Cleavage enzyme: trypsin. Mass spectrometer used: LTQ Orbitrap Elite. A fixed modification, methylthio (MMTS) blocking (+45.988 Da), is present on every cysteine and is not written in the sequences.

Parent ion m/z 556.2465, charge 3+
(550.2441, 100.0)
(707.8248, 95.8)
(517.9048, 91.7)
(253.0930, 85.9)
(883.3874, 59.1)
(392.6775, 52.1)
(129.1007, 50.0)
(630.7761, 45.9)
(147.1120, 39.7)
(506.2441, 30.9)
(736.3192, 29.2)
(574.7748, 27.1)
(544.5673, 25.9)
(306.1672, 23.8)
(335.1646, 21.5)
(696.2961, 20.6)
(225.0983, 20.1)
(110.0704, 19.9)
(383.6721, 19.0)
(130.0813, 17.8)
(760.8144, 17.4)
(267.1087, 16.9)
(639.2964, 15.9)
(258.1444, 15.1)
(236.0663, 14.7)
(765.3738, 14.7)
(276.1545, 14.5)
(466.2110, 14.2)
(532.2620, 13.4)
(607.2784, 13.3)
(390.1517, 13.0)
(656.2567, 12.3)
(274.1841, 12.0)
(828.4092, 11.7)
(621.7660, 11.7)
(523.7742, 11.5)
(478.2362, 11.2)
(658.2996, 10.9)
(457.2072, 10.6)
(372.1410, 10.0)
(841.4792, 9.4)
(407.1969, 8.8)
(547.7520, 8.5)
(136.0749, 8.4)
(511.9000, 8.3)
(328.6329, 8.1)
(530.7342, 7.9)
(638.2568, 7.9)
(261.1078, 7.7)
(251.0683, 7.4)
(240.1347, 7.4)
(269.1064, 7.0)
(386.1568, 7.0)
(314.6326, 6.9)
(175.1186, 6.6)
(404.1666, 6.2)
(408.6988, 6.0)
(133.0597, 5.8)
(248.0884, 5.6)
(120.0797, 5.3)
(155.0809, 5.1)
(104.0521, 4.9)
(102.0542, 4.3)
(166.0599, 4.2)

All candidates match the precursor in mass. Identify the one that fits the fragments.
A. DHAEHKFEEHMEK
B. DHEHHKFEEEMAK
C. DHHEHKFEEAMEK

Option C: DHHEHKFEEAMEK.

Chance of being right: 99%
Peak annotations: 102.0542 = immonium E, 104.0521 = immonium M, 110.0704 = immonium H, 120.0797 = immonium F, 129.1007 = y_1-H2O, 147.1120 = y_1, 225.0983 = a_2, 253.0930 = b_2, 258.1444 = y_2-H2O, 267.1087 = internal HE, 276.1545 = y_2, 328.6329 = b_5 2+, 372.1410 = b_3-H2O, 383.6721 = b_6-H2O 2+, 386.1568 = internal HHE-H2O, 390.1517 = b_3, 392.6775 = b_6 2+, 404.1666 = internal HHE, 407.1969 = y_3, 457.2072 = b_7-H2O 2+, 466.2110 = b_7 2+, 478.2362 = y_4, 506.2441 = y_8 2+, 517.9048 = y_12 3+, 530.7342 = b_8 2+, 532.2620 = internal HEHK, 550.2441 = parent-H2O 3+, 574.7748 = y_9 2+, 607.2784 = y_5, 621.7660 = b_10-H2O 2+, 630.7761 = b_10 2+, 639.2964 = y_10 2+, 656.2567 = b_5, 696.2961 = b_11 2+, 707.8248 = y_11 2+, 736.3192 = y_6, 760.8144 = b_12 2+, 883.3874 = y_7